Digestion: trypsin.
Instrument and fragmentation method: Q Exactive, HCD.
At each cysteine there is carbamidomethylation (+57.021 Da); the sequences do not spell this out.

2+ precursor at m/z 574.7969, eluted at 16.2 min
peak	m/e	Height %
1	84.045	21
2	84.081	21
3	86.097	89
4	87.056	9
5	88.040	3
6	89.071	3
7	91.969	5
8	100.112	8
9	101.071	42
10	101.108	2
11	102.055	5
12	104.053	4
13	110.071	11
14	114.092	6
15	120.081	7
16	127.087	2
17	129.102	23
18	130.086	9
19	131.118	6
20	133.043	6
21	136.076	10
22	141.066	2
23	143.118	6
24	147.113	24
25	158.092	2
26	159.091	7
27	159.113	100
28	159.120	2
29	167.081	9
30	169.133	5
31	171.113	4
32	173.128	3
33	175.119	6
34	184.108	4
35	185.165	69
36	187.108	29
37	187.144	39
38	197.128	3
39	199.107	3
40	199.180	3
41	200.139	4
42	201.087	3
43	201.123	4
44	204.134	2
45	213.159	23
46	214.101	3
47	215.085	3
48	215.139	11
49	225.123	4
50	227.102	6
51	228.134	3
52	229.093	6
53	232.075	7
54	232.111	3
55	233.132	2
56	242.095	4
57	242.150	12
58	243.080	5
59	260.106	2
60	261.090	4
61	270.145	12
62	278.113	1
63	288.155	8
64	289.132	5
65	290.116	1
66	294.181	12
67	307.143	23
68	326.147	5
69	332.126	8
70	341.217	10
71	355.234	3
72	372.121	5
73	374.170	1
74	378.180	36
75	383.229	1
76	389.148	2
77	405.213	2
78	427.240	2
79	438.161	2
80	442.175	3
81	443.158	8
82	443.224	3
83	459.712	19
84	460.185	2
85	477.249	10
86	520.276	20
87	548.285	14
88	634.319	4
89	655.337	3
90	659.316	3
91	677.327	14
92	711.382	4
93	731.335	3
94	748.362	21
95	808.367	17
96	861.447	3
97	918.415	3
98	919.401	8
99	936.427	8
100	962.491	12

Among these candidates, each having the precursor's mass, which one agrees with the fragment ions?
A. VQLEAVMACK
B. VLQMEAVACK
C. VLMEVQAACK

Candidate B.

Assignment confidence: firm
Fragment annotation:
m/z 84.05: E-H2O immonium
m/z 84.08: K-NH3 immonium
m/z 86.10: L/I immonium
m/z 101.07: Q immonium
m/z 101.11: K immonium
m/z 102.06: E immonium
m/z 104.05: M immonium
m/z 129.10: y1-H2O
m/z 130.09: y1-NH3
m/z 133.04: C(cam) immonium
m/z 147.11: y1
m/z 185.17: a2
m/z 213.16: b2
m/z 242.15: int. AVA
m/z 289.13: y2-H2O
m/z 290.12: y2-NH3
m/z 307.14: y2
m/z 332.13: int. MEA
m/z 341.22: b3
m/z 378.18: y3
m/z 389.15: int. QME
m/z 459.71: y8-H2O²⁺
m/z 460.19: int. QMEA
m/z 477.25: y4
m/z 548.29: y5
m/z 659.32: y6-H2O
m/z 677.33: y6
m/z 808.37: y7
m/z 918.42: y8-H2O
m/z 919.40: y8-NH3
m/z 936.43: y8